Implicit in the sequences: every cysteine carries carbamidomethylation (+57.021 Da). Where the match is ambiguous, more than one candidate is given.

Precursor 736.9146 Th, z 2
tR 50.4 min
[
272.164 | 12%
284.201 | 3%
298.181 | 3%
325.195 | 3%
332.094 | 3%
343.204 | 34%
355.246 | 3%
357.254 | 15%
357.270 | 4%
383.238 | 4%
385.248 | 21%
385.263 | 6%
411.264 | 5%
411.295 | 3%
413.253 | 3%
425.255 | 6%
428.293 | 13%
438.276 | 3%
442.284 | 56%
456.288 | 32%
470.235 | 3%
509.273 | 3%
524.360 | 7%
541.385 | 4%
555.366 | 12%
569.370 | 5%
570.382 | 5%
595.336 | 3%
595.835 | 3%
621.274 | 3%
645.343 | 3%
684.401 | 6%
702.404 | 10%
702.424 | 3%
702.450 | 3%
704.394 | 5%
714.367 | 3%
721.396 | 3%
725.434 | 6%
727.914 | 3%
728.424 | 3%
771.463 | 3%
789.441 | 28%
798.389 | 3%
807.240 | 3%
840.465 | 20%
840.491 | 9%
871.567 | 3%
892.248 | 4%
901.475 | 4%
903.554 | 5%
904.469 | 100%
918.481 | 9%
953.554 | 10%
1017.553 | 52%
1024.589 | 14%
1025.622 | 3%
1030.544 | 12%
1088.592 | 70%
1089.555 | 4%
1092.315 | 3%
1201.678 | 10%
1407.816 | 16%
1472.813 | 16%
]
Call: TGLIAIDSM[Oxidation]IPIGR (confidence 99%)
Chemical formula: C64H113N17O20S | Mass error: +5.3 ppm | Bond coverage: 8 of 13 | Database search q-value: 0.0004
Fragment ions: 272.164 is b3; 284.201 is internal-GLI; 357.254 is a4; 385.248 is b4; 425.255 is y4-NH3; 428.293 is a5; 438.276 is b5-H2O; 442.284 is y4; 456.288 is b5; 555.366 is y5; 569.370 is b6; 684.401 is b7; 702.404 is y6; 727.914 is precursor-H2O(2+); 789.441 is y7; 840.465 is y8-CH4SO; 904.469 is y8; 918.481 is b9; 953.554 is y9-CH4SO; 1017.553 is y9; 1024.589 is y10-CH4SO; 1088.592 is y10; 1201.678 is y11

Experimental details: Taxonomy: Arabidopsis thaliana. The study seeks proteins that interact with the kinase BSK1 in Arabidopsis. Experimental condition: material: seedlings; time: 10 days; extract: anti-GFP immunoprecipitation. Proteolytic enzyme: trypsin. MS/MS on timsTOF Pro, fragmentation by CID.